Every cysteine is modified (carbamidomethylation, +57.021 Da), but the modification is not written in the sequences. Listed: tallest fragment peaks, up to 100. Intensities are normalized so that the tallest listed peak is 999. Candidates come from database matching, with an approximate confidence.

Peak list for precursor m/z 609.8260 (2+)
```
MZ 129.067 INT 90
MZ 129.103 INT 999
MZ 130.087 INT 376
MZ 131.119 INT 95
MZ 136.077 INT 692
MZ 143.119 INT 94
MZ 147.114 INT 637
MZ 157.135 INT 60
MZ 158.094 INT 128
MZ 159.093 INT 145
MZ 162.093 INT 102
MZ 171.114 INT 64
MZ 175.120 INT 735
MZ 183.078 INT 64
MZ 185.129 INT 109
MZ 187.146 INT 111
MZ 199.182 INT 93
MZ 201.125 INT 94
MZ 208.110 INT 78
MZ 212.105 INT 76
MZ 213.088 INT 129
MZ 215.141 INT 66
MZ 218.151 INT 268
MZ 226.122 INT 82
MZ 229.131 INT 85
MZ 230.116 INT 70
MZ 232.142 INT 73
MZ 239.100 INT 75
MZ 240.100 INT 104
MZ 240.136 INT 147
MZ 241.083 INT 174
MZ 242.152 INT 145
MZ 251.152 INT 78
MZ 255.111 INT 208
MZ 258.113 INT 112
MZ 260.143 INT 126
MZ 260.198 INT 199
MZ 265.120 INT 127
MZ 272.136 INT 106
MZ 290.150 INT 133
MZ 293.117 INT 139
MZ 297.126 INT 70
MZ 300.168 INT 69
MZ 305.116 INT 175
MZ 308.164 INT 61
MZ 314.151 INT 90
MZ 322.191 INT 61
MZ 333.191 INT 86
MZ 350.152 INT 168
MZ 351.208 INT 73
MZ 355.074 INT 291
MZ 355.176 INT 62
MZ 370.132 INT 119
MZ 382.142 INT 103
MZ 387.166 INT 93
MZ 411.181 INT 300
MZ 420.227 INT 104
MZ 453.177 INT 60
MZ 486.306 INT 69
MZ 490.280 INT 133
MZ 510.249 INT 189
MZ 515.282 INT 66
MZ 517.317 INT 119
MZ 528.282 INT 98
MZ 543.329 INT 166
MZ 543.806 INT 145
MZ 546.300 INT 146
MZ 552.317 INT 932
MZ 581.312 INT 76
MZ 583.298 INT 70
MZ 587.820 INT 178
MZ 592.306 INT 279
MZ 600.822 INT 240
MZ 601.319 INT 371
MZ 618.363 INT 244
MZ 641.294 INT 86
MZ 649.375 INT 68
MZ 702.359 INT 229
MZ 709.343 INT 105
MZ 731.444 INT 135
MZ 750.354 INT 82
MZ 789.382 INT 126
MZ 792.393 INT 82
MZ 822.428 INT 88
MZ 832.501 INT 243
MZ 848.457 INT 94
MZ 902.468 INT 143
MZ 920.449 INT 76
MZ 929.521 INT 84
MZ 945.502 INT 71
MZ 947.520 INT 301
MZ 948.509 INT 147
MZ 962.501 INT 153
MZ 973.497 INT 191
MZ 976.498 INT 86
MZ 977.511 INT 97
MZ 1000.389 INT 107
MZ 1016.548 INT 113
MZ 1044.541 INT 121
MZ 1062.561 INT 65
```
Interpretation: DRDTLTSLAAR (confident)
Modified residues: none
Calculated mass: 1217.6364 Da
Precursor error: +0.8 ppm
Backbone bonds with an ion: 10 of 10
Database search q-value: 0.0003
Peaks accounted for:
  175.12 y1
  517.32 y5
  618.36 y6
  731.44 y7
  832.50 y8
  947.52 y9
  552.32 y10(2+)
  272.14 b2
  387.17 b3
  702.36 b6
  789.38 b7
  902.47 b8
  973.50 b9
  1044.54 b10
  158.09 y1-17
  229.13 y2-17
  300.17 y3-17
  929.52 y9-18
  543.81 y10-17(2+)
  255.11 b2-17
  583.30 b5-18
  1016.55 a10
  600.82 precursor-18(2+)
  601.32 precursor-17(2+)

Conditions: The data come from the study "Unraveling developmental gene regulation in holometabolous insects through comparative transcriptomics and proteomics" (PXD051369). This sample is of Bombyx mori origin. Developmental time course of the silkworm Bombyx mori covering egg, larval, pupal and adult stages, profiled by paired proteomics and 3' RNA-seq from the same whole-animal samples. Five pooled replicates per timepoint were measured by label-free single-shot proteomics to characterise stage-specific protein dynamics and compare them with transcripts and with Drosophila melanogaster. The sample: material: whole animal; time: egg, freshly laid (white); stage: egg. For digestion, trypsin was used. How were the spectra acquired? On Orbitrap Exploris 480, using HCD.